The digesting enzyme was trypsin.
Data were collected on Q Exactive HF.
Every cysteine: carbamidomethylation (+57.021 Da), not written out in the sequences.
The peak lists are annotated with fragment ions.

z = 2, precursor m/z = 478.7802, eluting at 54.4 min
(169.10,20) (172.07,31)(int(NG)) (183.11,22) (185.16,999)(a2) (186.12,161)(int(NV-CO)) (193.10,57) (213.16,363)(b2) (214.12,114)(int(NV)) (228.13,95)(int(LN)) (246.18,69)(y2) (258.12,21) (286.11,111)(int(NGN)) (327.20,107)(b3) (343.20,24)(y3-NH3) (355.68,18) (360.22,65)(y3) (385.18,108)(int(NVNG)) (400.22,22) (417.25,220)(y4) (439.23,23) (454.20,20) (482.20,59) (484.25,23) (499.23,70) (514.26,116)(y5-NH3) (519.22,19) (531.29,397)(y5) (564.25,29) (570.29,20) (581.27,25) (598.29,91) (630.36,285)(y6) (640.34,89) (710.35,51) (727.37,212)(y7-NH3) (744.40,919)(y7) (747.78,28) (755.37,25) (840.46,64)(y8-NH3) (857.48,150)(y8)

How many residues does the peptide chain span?
9 residues long.

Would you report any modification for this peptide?
None.

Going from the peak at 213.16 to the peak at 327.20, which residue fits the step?
Spacing 114.04 -> asparagine (N), residue mass 114.04.

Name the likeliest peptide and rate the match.
VLNVNGNVK
Assignment confidence: 0.99

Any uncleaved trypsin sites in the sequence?
None.

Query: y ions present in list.
y2, y3, y4, y5, y6, y7 and y8.